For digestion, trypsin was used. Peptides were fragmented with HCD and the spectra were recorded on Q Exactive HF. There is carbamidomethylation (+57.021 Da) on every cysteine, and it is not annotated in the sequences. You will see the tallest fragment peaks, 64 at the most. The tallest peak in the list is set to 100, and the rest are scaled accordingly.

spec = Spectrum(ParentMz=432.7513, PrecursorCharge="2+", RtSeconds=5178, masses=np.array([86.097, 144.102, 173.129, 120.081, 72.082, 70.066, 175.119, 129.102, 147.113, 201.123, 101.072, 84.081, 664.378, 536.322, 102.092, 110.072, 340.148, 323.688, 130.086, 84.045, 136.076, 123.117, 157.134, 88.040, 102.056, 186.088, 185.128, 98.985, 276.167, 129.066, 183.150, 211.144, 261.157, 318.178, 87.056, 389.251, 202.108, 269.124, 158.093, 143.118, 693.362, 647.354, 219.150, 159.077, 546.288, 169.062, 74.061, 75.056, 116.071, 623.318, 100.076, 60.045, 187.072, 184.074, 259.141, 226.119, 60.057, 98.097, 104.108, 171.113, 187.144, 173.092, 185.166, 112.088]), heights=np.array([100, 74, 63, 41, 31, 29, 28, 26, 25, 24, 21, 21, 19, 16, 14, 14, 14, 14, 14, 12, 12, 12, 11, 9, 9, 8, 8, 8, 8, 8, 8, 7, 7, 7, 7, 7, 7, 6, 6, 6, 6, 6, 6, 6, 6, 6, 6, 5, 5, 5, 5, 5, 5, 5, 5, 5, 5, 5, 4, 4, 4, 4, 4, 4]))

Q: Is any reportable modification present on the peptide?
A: Nope.

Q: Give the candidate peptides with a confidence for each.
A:
* SLQFLTR [high]

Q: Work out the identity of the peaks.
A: immonium L/I at 86.097; a2 at 173.129; immonium F at 120.081; y1 at 175.119; b2 at 201.123; immonium Q at 101.072; y5 at 664.378; y4 at 536.322; y5-H2O²⁺ at 323.688; immonium Q-NH3 at 84.045; y2 at 276.167; y3 at 389.251; y1-NH3 at 158.093; y5-NH3 at 647.354; immonium T at 74.061; a1 at 60.045; y2-NH3 at 259.141; immonium R-NH3 at 112.088

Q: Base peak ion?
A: m/z 86.097: immonium L/I, the immonium ion of leucine or isoleucine.

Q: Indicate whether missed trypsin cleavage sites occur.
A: The peptide contains none.

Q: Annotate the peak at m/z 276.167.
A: m/z 276.167, ion y2, the last 2 residues (TR), charge 1+.